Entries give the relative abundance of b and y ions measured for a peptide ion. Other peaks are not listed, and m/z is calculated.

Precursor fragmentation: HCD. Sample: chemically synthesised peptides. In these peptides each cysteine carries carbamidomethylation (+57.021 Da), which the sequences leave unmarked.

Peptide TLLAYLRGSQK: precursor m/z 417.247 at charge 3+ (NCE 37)
"147.113","40" (y1)
"215.139","51" (b2)
"275.171","4" (y2)
"344.709","3" (y6(2+))
"362.203","3" (y3)
"419.225","14" (y4)
"426.240","24" (y7(2+))
"461.759","40" (y8(2+))
"518.301","18" (y9(2+))
"575.326","20" (y5)
"688.410","50" (y6)
"851.473","99" (y7)
"922.510","100" (y8)
"1035.595","4" (y9)

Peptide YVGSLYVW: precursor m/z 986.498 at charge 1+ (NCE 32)
"205.097","28" (y1)
"263.139","100" (b2)
"304.166","25" (y2)
"320.160","39" (b3)
"407.193","38" (b4)
"520.277","71" (b5)
"683.340","33" (b6)

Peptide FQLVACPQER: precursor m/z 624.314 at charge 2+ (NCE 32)
"175.119","7" (y1)
"276.134","100" (b2)
"304.162","1" (y2)
"345.155","1" (y5(2+))
"389.218","32" (b3)
"488.287","3" (b4)
"529.273","26" (y4)
"689.304","28" (y5)
"760.341","88" (y6)
"859.409","71" (y7)
"972.493","100" (y8)
"1100.552","1" (y9)

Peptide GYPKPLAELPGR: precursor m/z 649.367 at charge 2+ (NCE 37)
"175.119","5" (y1)
"221.092","2" (b2)
"329.193","9" (y3)
"426.751","9" (y8(2+))
"442.277","13" (y4)
"490.798","3" (y9(2+))
"539.324","2" (y10(2+))
"571.320","5" (y5)
"642.357","18" (y6)
"755.441","9" (y7)
"852.494","100" (y8)
"980.589","6" (y9)
"1077.641","9" (y10)

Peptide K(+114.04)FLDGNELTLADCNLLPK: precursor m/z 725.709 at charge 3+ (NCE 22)
"147.113","7" (y1)
"244.166","100" (y2)
"357.250","19" (y3)
"390.214","3" (b2)
"459.719","10" (b7(2+))
"465.739","5" (y8(2+))
"470.334","2" (y4)
"503.298","5" (b3)
"516.261","7" (b8(2+))
"522.281","10" (y9(2+))
"566.785","25" (b9(2+))
"572.805","8" (y10(2+))
"584.377","4" (y5)
"618.325","2" (b4)
"623.327","9" (b10(2+))
"629.347","2" (y11(2+))
"658.846","10" (b11(2+))
"716.359","6" (b12(2+))
"744.407","12" (y6)
"789.389","7" (b6)
"796.375","3" (b13(2+))
"853.396","8" (b14(2+))
"859.434","52" (y7)
"909.938","34" (b15(2+))
"918.432","28" (b7)
"930.471","68" (y8)
"966.480","18" (b16(2+))
"966.990","17" (y17(2+))
"1031.516","18" (b8)
"1043.555","23" (y9)
"1132.563","16" (b9)
"1144.603","25" (y10)
"1245.647","6" (b10)
"1316.684","3" (b11)

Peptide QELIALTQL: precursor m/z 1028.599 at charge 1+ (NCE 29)
"258.108","37" (b2)
"260.160","18" (y2)
"361.208","18" (y3)
"371.193","100" (b3)
"474.292","7" (y4)
"484.277","40" (b4)
"545.329","11" (y5)
"555.314","78" (b5)
"658.413","10" (y6)
"668.398","30" (b6)
"769.445","14" (b7)
"897.504","18" (b8)

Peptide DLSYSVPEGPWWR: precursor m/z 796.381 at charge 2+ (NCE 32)
"175.119","4" (y1)
"229.118","11" (b2)
"316.150","9" (b3)
"361.198","2" (y2)
"464.227","5" (y7(2+))
"566.246","2" (b5)
"644.330","2" (y4)
"701.352","17" (y5)
"830.394","2" (y6)
"927.447","100" (y7)
"1026.516","9" (y8)
"1113.548","17" (y9)
"1276.611","4" (y10)
"1363.643","4" (y11)

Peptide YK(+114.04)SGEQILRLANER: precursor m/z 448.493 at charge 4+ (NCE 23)
"136.074","13" (Y immonium)
"175.119","2" (y1)
"203.608","1" (b2(2+))
"304.162","1" (y2)
"328.870","3" (y8(3+))
"340.156","15" (b5(2+))
"371.556","5" (y9(3+))
"379.717","8" (y6(2+))
"404.185","11" (b6(2+))
"406.208","6" (b2)
"418.204","6" (y3)
"436.259","96" (y7(2+))
"462.588","5" (y12(3+))
"489.242","2" (y4)
"492.801","100" (y8(2+))
"543.301","6" (y13(3+))
"550.262","5" (b4)
"556.830","53" (y9(2+))
"602.326","2" (y5)
"621.352","4" (y10(2+))
"649.862","4" (y11(2+))
"651.862","2" (b10(2+))
"679.305","19" (b5)
"693.378","11" (y12(2+))
"807.363","20" (b6)

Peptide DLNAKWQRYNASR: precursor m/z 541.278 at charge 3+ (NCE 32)
"175.119","9" (y1)
"229.118","21" (b2)
"262.151","1" (y2)
"333.188","2" (y3)
"343.161","15" (b3)
"383.701","6" (y6(2+))
"414.198","4" (b4)
"447.231","3" (y4)
"447.731","14" (y7(2+))
"506.770","2" (b8(2+))
"540.770","71" (y8(2+))
"604.818","50" (y9(2+))
"610.294","5" (y5)
"640.336","60" (y10(2+))
"645.323","2" (b10(2+))
"680.841","3" (b11(2+))
"697.358","100" (y11(2+))

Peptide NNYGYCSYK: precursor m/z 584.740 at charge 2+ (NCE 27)
"147.113","8" (y1)
"229.093","49" (b2)
"310.176","7" (y2)
"360.655","2" (y5(2+))
"392.156","16" (b3)
"397.208","13" (y3)
"449.178","1" (b4)
"470.697","8" (y7(2+))
"527.719","2" (y8(2+))
"557.239","23" (y4)
"720.302","22" (y5)
"777.324","100" (y6)
"940.387","66" (y7)
"1054.430","4" (y8)

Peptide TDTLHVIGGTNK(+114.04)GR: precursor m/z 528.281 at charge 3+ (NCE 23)
"175.119","2" (y1)
"217.082","40" (b2)
"232.140","26" (y2)
"237.643","3" (y3(2+))
"284.640","2" (b5(2+))
"294.664","13" (y4(2+))
"318.130","8" (b3)
"334.174","10" (b6(2+))
"345.188","15" (y5(2+))
"373.699","11" (y6(2+))
"390.716","6" (b7(2+))
"402.210","23" (y7(2+))
"419.227","4" (b8(2+))
"431.214","2" (b4)
"447.738","2" (b9(2+))
"458.752","13" (y8(2+))
"474.278","19" (y3)
"498.261","5" (b10(2+))
"508.286","9" (y9(2+))
"555.283","2" (b11(2+))
"568.273","13" (b5)
"576.815","34" (y10(2+))
"588.321","32" (y4)
"633.357","18" (y11(2+))
"667.341","31" (b6)
"676.352","17" (b12(2+))
"683.881","100" (y12(2+))
"689.369","7" (y5)
"741.395","30" (y13(2+))
"746.390","11" (y6)
"780.425","17" (b7)
"803.412","42" (y7)
"837.446","8" (b8)
"894.468","10" (b9)
"916.496","11" (y8)
"995.516","4" (b10)
"1015.564","3" (y9)
"1109.559","2" (b11)

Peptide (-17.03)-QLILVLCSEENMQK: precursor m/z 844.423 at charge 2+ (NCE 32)
"147.113","16" (y1)
"275.171","8" (y2)
"338.207","99" (b3)
"406.212","11" (y3)
"451.292","100" (b4)
"520.255","15" (y4)
"550.360","47" (b5)
"649.297","11" (y5)
"778.340","6" (y6)
"865.372","33" (y7)
"1025.403","48" (y8)
"1138.487","79" (y9)
"1237.555","15" (y10)

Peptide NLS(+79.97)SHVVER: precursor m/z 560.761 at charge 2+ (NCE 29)
"175.119","30" (y1)
"228.134","19" (b2)
"304.162","19" (y2)
"320.182","18" (y5(2+))
"363.698","23" (y6(2+))
"403.230","40" (y3)
"447.197","14" (y7(2+))
"502.298","53" (y4)
"639.357","34" (y5)
"726.389","100" (y6)
"893.388","27" (y7)